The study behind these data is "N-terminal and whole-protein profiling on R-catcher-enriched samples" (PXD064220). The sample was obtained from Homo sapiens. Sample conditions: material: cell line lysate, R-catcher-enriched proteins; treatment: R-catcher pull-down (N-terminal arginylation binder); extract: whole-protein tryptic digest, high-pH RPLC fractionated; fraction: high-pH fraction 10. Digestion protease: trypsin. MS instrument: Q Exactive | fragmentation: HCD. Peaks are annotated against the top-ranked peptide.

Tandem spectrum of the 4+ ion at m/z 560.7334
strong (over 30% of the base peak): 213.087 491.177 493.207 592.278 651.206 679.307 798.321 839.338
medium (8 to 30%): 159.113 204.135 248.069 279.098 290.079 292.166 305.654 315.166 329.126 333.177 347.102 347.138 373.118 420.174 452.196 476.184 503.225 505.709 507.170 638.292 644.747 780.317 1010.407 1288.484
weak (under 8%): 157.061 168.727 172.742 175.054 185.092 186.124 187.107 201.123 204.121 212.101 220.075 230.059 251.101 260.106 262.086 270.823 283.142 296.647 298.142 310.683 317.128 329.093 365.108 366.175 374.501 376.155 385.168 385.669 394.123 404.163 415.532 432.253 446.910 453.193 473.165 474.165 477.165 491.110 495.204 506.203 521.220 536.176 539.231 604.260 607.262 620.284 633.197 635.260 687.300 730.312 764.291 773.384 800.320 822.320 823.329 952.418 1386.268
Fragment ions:
| m/z | ion |
|---|---|
| 204.135 | y(2) +GK |
| 333.177 | y(3) +E |
| 493.207 | y(4) +C(cam) |
| 592.278 | y(5) +V |
| 296.647 | y(5)++ |
| 679.307 | y(6) +S |
| 839.338 | y(7) +C(cam) |
| 420.174 | y(7)++ |
| 952.418 | y(8) +L |
| 292.166 | b(2) +YK |
| 452.196 | b(3) +C(cam) |
| 539.231 | b(4) +S |
| 638.292 | b(5) +V |
| 798.321 | b(6) +C(cam) |
| 1010.407 | b(8) +PD |
| 505.709 | b(8)++ |
| 1288.484 | b(10) +YD |
| 644.747 | b(10)++ |
| 186.124 | y(2)-H2O |
| 187.107 | y(2)-NH3 |
| 315.166 | y(3)-H2O |
| 476.184 | y(4)-NH3 |
| 822.320 | y(7)-NH3 |
| 521.220 | b(4)-H2O |
| 620.284 | b(5)-H2O |
| 780.317 | b(6)-H2O |
| 185.092 | internal PD-CO |
| 213.087 | internal PD |
| 220.075 | internal C(cam)S-CO |
| 230.059 | internal C(cam)S-H2O |
| 248.069 | internal C(cam)S |
| 251.101 | internal DY-CO |
| 260.106 | internal VC(cam) |
| 262.086 | internal C(cam)E-CO |
| 279.098 | internal DY |
| 290.079 | internal C(cam)E |
| 329.093 | internal C(cam)EG-H2O |
| 329.126 | internal C(cam)SV-H2O |
| 347.102 | internal C(cam)EG |
| 347.138 | internal C(cam)SV |
| 373.118 | internal C(cam)PD |
| 394.123 | internal DYD |
| 491.177 | internal PDYD |
| 507.170 | internal C(cam)SVC(cam) |
| 604.260 | internal PDYDL |
| 764.291 | internal PDYDLC(cam) |
| 823.329 | y(7)-NH3 isotope |
Shortlist:
1. YKC(cam)SVC(cam)PDYDLC(cam)SVC(cam)EGK, 0.99
Mods: carbamidomethylation on C3, carbamidomethylation on C6, carbamidomethylation on C12 and carbamidomethylation on C15 | Precursor mass error: -0.4 ppm | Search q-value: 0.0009 | Protein: Sequestosome-1 (SQSTM1, Q13501) | Location: 140-157 | Species: Homo sapiens | Neutral mass: 2238.904 Da | Order taken from the database: Y1-K2, P7-D8, Y9-D10, G17-K18